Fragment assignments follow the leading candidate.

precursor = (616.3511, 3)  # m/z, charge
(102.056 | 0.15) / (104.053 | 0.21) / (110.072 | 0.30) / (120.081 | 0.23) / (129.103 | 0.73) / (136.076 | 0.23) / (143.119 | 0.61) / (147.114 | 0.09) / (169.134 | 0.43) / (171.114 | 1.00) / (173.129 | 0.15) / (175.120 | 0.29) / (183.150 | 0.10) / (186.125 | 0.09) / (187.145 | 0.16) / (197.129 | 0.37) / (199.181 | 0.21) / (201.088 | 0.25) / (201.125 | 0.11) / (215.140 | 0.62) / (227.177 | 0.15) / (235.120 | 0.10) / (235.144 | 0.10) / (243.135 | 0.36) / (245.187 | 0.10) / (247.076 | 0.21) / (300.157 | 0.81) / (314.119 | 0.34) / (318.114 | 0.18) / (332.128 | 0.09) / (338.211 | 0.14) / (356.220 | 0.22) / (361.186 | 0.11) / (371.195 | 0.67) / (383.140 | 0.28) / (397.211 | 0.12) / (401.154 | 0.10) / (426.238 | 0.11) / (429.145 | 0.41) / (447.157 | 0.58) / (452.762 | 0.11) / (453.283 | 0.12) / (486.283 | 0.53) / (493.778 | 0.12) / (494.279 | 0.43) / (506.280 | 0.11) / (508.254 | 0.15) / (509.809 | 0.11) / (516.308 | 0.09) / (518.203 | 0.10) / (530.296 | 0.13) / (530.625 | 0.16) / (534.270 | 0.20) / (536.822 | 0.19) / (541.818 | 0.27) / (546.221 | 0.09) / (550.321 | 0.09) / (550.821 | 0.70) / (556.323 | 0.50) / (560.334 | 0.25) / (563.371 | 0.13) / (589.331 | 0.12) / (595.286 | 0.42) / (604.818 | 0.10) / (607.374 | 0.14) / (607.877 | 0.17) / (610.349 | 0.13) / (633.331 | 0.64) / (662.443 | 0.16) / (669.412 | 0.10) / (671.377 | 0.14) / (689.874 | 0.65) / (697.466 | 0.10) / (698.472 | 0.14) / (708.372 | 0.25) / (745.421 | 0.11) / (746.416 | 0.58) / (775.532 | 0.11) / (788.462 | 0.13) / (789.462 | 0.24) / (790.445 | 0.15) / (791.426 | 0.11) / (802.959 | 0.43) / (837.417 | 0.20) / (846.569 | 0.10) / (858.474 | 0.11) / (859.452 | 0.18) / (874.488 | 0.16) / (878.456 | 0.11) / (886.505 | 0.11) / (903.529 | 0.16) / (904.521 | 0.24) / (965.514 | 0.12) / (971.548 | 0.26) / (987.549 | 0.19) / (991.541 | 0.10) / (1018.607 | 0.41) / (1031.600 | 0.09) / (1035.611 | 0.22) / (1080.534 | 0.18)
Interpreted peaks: {"y1": 175.120, "y3": 361.186, "y4": 508.254, "y5": 595.286, "y6": 708.372, "y7": 837.417, "y8": 965.514, "y9": 1080.534, "y10 2+": 604.818, "y11 2+": 633.331, "y12 2+": 689.874, "y13 2+": 746.416, "y14 2+": 802.959, "b2": 243.135, "b3": 356.220, "b3-H2O": 338.211, "a1": 102.056, "a2": 215.140, "precursor-H2O 3+": 610.349, "immonium F": 120.081}
Peptide candidates: {"ELLLIGKDKELSFGER": "firm"}
Modified residues: none
Molecular formula: C83H139N21O26
Theoretical neutral mass: 1846.0200 Da
Mass error: +6.2 ppm
Intensity explained: 25%
Backbone bonds with an ion: 13 of 15
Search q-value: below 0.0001
Protein match: Transcriptional regulator, CarD family (DVU_1572, Q72BR2)
Residues: 112-127
Precursor neutral mass: 1846.031 Da
Residues whose order the peaks leave open: E1-L2, G14-E15

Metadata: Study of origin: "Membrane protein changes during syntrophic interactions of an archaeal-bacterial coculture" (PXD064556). The study's record names Nitratidesulfovibrio vulgaris str. Hildenborough and Methanococcus maripaludis S2. Enzyme used for proteolysis: trypsin. These are HCD spectra acquired on Orbitrap Exploris 480.